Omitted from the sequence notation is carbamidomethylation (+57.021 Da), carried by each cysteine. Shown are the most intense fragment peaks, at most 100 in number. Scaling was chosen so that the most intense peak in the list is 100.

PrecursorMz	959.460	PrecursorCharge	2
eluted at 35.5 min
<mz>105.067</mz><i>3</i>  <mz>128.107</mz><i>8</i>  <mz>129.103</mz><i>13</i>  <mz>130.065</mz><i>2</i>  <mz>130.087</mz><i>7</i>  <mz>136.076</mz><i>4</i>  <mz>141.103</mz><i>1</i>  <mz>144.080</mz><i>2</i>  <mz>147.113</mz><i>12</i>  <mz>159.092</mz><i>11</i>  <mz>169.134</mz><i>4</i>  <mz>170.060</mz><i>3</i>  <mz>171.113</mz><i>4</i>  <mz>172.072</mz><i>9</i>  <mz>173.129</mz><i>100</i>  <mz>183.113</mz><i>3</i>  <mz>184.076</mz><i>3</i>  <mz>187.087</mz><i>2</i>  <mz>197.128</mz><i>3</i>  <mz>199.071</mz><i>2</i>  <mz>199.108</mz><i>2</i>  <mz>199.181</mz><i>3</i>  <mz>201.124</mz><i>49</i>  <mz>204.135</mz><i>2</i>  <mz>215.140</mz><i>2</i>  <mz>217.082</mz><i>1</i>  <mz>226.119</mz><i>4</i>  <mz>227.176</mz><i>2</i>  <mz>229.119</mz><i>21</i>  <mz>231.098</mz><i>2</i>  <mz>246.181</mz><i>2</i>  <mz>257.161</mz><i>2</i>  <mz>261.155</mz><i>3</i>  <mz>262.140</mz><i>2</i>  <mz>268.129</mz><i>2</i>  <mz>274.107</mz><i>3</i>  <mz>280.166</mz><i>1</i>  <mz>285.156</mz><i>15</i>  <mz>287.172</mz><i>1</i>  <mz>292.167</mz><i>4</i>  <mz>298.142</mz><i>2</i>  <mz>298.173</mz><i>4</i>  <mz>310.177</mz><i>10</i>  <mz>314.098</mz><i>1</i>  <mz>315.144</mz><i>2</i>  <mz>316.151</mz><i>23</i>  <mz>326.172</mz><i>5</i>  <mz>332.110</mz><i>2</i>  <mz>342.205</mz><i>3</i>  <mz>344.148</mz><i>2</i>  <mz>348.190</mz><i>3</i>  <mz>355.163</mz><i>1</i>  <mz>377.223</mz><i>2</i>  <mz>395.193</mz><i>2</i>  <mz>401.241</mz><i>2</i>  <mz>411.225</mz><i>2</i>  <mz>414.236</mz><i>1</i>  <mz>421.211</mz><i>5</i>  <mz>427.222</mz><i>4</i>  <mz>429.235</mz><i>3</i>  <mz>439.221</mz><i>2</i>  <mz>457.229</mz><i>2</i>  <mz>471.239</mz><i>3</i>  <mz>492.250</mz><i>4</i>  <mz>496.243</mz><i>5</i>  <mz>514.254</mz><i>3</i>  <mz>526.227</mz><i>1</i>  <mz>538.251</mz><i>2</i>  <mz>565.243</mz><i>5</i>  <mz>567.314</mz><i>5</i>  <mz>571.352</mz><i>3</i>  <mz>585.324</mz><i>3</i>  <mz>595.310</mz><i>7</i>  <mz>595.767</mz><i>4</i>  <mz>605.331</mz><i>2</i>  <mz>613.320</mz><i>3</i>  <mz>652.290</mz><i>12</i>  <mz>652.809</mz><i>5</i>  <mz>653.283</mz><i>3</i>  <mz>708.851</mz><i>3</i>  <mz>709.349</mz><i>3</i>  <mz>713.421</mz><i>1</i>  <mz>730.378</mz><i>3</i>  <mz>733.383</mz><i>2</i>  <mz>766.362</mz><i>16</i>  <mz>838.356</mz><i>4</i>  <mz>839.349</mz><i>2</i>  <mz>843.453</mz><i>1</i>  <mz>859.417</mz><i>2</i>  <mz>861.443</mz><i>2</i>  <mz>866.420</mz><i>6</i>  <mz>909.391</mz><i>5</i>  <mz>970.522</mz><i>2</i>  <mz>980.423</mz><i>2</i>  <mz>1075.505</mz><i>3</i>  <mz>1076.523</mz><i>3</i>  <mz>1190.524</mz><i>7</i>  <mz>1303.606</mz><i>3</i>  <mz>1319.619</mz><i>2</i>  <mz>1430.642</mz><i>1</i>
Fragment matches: 147.11 y1, 246.18 y2, 377.22 y3, 492.25 y4, 605.33 y5, 733.38 y6, 861.44 y7, 1076.52 y9, 1319.62 y11, 172.07 b2, 285.16 b3, 471.24 b4, 129.10 y1-18, 130.09 y1-17, 843.45 y7-18, 1430.64 y12-17, 268.13 b3-17, 257.16 a3, 159.09 imm(W)
Call: NGLWQDQSQQQLDMVK [very strong, 99%]
PTMs: none | Explained intensity: 17% | Bonds covered: 12 of 15 | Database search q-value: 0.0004 | Protein: Apolipoprotein A-IV (APOA4, B5XCQ3) | Taxon: Salmo salar | Cleavage: one end was not made by the enzyme

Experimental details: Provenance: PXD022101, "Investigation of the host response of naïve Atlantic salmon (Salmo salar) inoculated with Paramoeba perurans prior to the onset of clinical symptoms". The sample derives from Salmo salar. Enzymatic digestion was performed using trypsin. Fragmentation by HCD; spectra measured on Q Exactive.